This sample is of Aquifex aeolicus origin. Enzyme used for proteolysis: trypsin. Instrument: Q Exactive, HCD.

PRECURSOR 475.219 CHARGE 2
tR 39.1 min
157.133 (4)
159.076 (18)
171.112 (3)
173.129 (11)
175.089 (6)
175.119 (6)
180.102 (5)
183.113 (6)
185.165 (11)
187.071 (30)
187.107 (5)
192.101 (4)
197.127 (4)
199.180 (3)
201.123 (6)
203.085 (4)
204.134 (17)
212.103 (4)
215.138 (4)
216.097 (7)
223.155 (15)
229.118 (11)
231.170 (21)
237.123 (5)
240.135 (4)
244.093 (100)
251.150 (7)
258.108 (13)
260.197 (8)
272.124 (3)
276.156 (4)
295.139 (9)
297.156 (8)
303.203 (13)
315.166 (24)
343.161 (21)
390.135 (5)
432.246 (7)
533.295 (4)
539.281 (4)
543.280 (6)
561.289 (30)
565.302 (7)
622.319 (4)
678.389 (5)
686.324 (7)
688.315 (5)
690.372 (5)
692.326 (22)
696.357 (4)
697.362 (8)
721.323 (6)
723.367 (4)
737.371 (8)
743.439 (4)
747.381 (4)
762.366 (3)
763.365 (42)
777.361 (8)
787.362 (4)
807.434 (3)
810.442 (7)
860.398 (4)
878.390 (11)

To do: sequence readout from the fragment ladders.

A neutral mass of 948.423 Da follows from the precursor at m/z 475.219 with charge 2+.

y ions read from the C-terminal end; the starting point is water plus a proton (19.018):
y2 204.134: +185.116 = possibly G + K (order not shown)
y3 303.203: +99.069 = V
y4 432.246: +129.043 = E
y5 561.289: +129.043 = E
y6 692.326: +131.037 = M
y7 763.365: +71.039 = A
y8 878.390: +115.025 = D
Remaining mass between the last y ion and MH+: 71.04 = A

b series read N-terminus first; origin at a proton (1.007):
b? 187.071: +186.064 = possibly W, or A + D, or E + G (order not shown)
b? 258.108: +71.037 = A

These singly charged ions give only part of the sequence: ADAMEEV<185.116>.

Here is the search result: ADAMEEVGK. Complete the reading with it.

- GK: calculated 185.116, observed 185.116
The whole peptide comes to 948.422 Da, against 948.423 measured.

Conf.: firm, 99%
Fragment matches:
y2: 204.134
y3: 303.203
y4: 432.246
y5: 561.289
y6: 692.326
y7: 763.365
y8: 878.390
b2: 187.071
b3: 258.108
y2-NH3: 187.107
y5-H2O: 543.280
a2: 159.076
internal MEE: 390.135